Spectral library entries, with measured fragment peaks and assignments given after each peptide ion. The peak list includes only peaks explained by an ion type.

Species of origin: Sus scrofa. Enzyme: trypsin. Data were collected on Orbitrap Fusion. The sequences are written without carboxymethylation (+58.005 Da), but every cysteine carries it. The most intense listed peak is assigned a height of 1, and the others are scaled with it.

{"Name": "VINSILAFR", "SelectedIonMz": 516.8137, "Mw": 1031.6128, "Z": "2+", "peak_list": [[120.081, 0.021, "imm F"], [173.128, 0.012, "int. SI-CO"], [174.087, 0.013, "int. NS-CO"], [175.119, 0.050, "y1+"], [185.165, 0.682, "a2+"], [201.124, 0.033, "int. SI"], [202.082, 0.028, "int. NS"], [213.160, 0.190, "b2+"], [228.134, 0.032, "int. IN"], [297.157, 0.027, "int. INS-H2O"], [305.160, 0.014, "y2-NH3+"], [315.166, 0.047, "int. INS"], [322.187, 0.030, "y2+"], [327.203, 0.065, "b3+"], [376.198, 0.019, "y3-NH3+"], [393.224, 0.099, "y3+"], [396.224, 0.041, "b4-H2O+"], [401.734, 0.024, "y7-H2O++"], [414.236, 0.035, "b4+"], [458.274, 0.019, "y8-H2O++"], [489.282, 0.018, "y4-NH3+"], [506.309, 0.347, "y4+"], [619.393, 0.126, "y5+"], [706.423, 0.282, "y6+"], [802.454, 0.039, "y7-H2O+"], [803.445, 0.087, "y7-NH3+"], [820.466, 1.000, "y7+"], [933.545, 0.058, "y8+"]]}
Assignment confidence: confident, 99%

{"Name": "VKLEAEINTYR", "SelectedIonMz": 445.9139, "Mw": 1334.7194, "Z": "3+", "peak_list": [[136.076, 0.322, "imm Y"], [175.119, 0.252, "y1+"], [228.171, 0.056, "b2+"], [268.133, 0.074, "y4-H2O++"], [314.171, 0.069, "int. LEA"], [321.155, 0.063, "y2-NH3+"], [338.182, 0.187, "y2+"], [439.230, 0.414, "y3+"], [443.214, 0.109, "int. LEAE"], [535.262, 0.203, "y4-H2O+"], [536.248, 0.356, "y4-NH3+"], [541.334, 0.091, "b5+"], [553.272, 1.000, "y4+"], [649.329, 0.102, "y5-NH3+"], [652.363, 0.088, "b6-H2O+"], [666.355, 0.192, "y5+"], [670.372, 0.403, "b6+"], [783.455, 0.069, "b7+"]]}
Assignment confidence: confident, 98%

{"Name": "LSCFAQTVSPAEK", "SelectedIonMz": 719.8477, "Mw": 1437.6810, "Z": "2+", "peak_list": [[129.102, 0.479, "y1-H2O+"], [147.112, 0.276, "y1+"], [201.123, 0.325, "b2+"], [344.127, 0.413, "b3-H2O+"], [444.246, 0.721, "y4+"], [531.277, 0.747, "y5+"], [630.343, 0.389, "y6+"], [731.393, 0.838, "y7+"], [841.437, 0.203, "y8-H2O+"], [842.426, 0.323, "y8-NH3+"], [859.456, 0.590, "y8+"], [930.491, 1.000, "y9+"], [1077.555, 0.320, "y10+"], [1238.574, 0.203, "y11+"], [1239.569, 0.220, "y11+ M+1"]]}
Assignment confidence: confident, 99%